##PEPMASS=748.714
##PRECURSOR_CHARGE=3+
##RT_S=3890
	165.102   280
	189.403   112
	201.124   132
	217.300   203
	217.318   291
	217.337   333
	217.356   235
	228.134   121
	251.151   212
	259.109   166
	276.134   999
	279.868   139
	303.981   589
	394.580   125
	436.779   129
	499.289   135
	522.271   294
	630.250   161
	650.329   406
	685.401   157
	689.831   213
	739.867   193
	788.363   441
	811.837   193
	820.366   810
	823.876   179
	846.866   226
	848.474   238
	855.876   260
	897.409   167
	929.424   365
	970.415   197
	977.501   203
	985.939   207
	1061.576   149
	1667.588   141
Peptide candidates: {"LHTVDIGGQGTTSEVVQSIM[+15.9949]R": "90%"}
Mods: oxidation on M20; Chemical formula: C93H158N28O34S; Theoretical neutral mass: 2243.1216 Da; Explained intensity: 20%; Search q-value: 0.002; Protein: Isocitrate dehydrogenase [NAD] subunit, mitochondrial (idh3g, F1QZA4); Location: 359-379; Taxon: Danio rerio; Neutral mass: 2243.120 Da; Stretches of unproven order: L1-H2, T3-S13, S18-R21
Peaks accounted for:
- b2, 251.151
- y4, 522.271
- y5, 650.329
- y6-CH4SO, 685.401
- b14-H2O++, 689.831
- b15-NH3++, 739.867
- y7, 848.474
- y8, 977.501

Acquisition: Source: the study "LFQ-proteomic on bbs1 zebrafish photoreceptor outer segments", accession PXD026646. Source species: Danio rerio. Conditions of this sample: material: photoreceptor outer segments (retina); genotype: bbs1 knockout; time: adult, 5 months; extract: sucrose gradient enriched outer segments. Enzymatic digestion was performed using trypsin. Mass spectrometer: Q Exactive HF. Fragmentation method: HCD.